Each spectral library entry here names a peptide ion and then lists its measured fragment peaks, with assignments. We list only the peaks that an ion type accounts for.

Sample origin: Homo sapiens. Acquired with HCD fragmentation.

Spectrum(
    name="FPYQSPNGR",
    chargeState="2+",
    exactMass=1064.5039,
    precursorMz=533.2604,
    masses=np.array([120.081,136.076,158.093,175.120,217.134,233.129,245.129,261.124,292.131,389.184,426.212,443.238,451.215,459.726,512.259,513.242,530.270,640.318,641.303,658.330,803.376,821.393,918.447]),
    heights=np.array([33,32,4,22,34,42,18,16,5,17,6,40,4,21,4,4,90,18,32,69,4,100,18]),
    ion=["immonium F","immonium Y","y1-NH3","y1","a2","int(PY-CO)","b2","int(PY)","int(YQ)","int(PYQ)","y4-NH3","y4","y8-NH3^2","y8^2","y5-H2O","y5-NH3","y5","y6-H2O","y6-NH3","y6","y7-H2O","y7","y8"]
)
Confidence: 99%

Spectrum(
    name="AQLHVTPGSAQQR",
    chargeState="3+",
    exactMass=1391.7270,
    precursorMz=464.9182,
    masses=np.array([110.072,155.082,175.120,183.077,200.103,251.151,303.178,363.189,372.194,431.236,450.245,502.275,549.315,589.308,628.318,632.351,646.328,650.363,725.373,743.379]),
    heights=np.array([24,21,30,20,32,32,39,25,85,72,40,71,47,68,23,21,100,71,33,88]),
    ion=["immonium H","int(PG)","y1","b2-NH3","b2","int(LH)","y2","y7-H2O^2","y7^2","y3","b4","y4","b5","y5","y6-H2O","b6-H2O","y6","b6","y7-H2O","y7"]
)
Confidence: 99%

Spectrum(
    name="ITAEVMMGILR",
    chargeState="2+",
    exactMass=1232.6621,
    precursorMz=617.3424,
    masses=np.array([175.120,187.145,197.130,215.140,268.167,401.204,589.356,720.392,819.461,948.500,1019.539,1120.588]),
    heights=np.array([62,40,20,37,32,16,32,83,64,41,100,33]),
    ion=["y1","a2","b2-H2O","b2","b3-H2O","int(TAEV)","y5","y6","y7","y8","y9","y10"]
)
Confidence: 99%